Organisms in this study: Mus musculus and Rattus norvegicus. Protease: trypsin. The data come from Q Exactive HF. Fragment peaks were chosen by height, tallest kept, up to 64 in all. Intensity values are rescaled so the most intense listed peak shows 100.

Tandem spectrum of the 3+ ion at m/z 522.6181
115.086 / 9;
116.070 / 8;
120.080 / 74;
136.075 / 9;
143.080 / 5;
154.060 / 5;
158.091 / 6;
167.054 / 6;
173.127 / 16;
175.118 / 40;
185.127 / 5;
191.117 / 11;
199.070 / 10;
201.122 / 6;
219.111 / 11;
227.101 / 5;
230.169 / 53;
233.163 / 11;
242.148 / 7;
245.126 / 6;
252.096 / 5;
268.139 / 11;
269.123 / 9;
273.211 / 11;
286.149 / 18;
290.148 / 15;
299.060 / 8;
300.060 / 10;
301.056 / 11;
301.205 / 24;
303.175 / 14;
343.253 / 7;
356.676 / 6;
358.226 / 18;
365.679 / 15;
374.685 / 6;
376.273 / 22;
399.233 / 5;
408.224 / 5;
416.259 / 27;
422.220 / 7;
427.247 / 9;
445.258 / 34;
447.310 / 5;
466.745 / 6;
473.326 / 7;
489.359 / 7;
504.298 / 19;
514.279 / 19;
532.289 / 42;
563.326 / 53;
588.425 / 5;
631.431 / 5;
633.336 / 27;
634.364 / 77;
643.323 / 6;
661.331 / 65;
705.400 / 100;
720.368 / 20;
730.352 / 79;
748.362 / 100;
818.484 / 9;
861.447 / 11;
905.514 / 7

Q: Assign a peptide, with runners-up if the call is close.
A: (+229.16)-AGSSESIAAFIQR
Confidence: 0.99

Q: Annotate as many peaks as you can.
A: 115.086 -> AA-CO internal | 120.080 -> imm(F) | 143.080 -> AA internal | 158.091 -> y(1)-NH3+ | 173.127 -> SI-CO internal | 175.118 -> y(1)+ | 185.127 -> IA internal | 191.117 -> AF-CO internal | 201.122 -> SI internal | 219.111 -> AF internal | 230.169 -> cleaved tag | 242.148 -> IQ internal | 273.211 -> a(1)+ | 286.149 -> y(2)-NH3+ | 290.148 -> AAF internal | 301.205 -> b(1)+ | 303.175 -> y(2)+ | 358.226 -> b(2)+ | 399.233 -> y(3)-NH3+ | 416.259 -> y(3)+ | 427.247 -> b(3)-H2O+ | 445.258 -> b(3)+ | 504.298 -> a(4)+ | 514.279 -> b(4)-H2O+ | 532.289 -> b(4)+ | 563.326 -> y(4)+ | 633.336 -> a(5)+ | 634.364 -> y(5)+ | 643.323 -> b(5)-H2O+ | 661.331 -> b(5)+ | 705.400 -> y(6)+ | 720.368 -> a(6)+ | 730.352 -> b(6)-H2O+ | 748.362 -> b(6)+ | 818.484 -> y(7)+ | 861.447 -> b(7)+ | 905.514 -> y(8)+

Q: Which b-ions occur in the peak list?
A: b1, b2, b3, b4, b5, b6 and b7.